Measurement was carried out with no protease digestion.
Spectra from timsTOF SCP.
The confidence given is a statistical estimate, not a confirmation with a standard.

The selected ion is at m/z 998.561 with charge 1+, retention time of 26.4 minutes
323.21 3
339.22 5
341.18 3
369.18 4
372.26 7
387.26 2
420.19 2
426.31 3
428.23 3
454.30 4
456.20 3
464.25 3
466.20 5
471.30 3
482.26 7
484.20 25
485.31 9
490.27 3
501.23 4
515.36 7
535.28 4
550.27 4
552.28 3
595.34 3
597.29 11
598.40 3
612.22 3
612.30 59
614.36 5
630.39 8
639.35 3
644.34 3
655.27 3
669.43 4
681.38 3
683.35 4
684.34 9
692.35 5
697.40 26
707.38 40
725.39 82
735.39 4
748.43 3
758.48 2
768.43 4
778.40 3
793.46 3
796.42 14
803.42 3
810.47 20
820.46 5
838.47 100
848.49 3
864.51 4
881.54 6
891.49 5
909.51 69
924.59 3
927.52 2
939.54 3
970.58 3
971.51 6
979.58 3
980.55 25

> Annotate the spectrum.
y4 387.26 | y5 515.36 | y6 630.39 | y7 758.48 | b3 369.18 | b4 484.20 | b5 612.30 | b6 725.39 | b7 838.47 | b8 909.51 | b4-H2O 466.20 | b6-H2O 707.38 | b7-H2O 820.46 | b8-H2O 891.49 | a3 341.18 | a4 456.20 | a6 697.40 | a7 810.47 | prec-H2O 980.55 | internal KLLA 426.31 | internal KDKL 485.31

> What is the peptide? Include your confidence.
[Gln->pyro-Glu]-QEKDKLLAA
Confidence: firm, 99%

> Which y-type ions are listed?
y4, y5, y6 and y7.

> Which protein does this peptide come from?
Kinectin (KTN1, Q86UP2), residues 335 to 343.

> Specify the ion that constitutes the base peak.
m/z 838.47 corresponds to b7, i.e. the first 7 residues (QEKDKLL), charge 1+.

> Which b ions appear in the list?
b3, b4, b5, b6, b7 and b8.